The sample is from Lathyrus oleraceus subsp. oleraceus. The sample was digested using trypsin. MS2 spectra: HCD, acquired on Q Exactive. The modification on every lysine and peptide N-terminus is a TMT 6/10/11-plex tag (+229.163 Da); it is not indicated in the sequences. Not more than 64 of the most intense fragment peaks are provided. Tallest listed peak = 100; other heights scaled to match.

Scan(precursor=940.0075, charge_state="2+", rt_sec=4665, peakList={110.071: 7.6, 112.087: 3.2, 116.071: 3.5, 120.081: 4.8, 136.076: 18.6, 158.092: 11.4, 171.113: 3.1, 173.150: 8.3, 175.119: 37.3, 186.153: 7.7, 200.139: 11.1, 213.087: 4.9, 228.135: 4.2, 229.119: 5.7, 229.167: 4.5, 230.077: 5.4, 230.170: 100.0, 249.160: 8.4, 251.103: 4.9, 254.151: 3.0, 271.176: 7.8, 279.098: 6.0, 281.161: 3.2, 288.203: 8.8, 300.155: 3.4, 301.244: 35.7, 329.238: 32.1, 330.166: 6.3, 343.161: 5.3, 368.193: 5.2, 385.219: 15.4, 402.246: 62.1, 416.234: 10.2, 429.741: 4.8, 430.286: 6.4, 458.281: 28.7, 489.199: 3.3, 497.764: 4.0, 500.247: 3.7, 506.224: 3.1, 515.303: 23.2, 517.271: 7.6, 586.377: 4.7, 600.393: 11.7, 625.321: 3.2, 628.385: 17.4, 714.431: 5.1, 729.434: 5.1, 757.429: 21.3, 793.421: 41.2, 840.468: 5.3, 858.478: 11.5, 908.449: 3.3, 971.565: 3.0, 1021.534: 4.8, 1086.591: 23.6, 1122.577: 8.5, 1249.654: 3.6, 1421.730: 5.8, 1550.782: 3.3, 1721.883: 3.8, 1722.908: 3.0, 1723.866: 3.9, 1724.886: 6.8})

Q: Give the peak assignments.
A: 175.119: y1, 288.203: y2, 402.246: y3, 517.271: y4, 793.421: y6, 908.449: y7, 1021.534: y8, 1122.577: y9, 1421.730: y12, 1550.782: y13, 329.238: b1, 458.281: b2, 515.303: b3, 628.385: b4, 757.429: b5, 858.478: b6, 971.565: b7, 1086.591: b8, 1249.654: b9, 158.092: y1-NH3, 271.176: y2-NH3, 385.219: y3-NH3, 500.247: y4-NH3, 840.468: b6-H2O, 301.244: a1, 430.286: a2, 600.393: a4, 729.434: a5, 171.113: GL internal, 200.139: NL-CO internal, 228.135: NL internal, 229.119: LD internal, 230.077: DN internal, 251.103: DY-CO internal, 279.098: DY internal, 300.155: EGL internal, 330.166: TLD internal, 343.161: LDN internal, 506.224: YLDN internal, 112.087: imm R-NH3, 136.076: imm Y, 230.170: whole tag

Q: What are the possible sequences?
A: VEGLETLDYLDNLR
Assignment confidence: 99%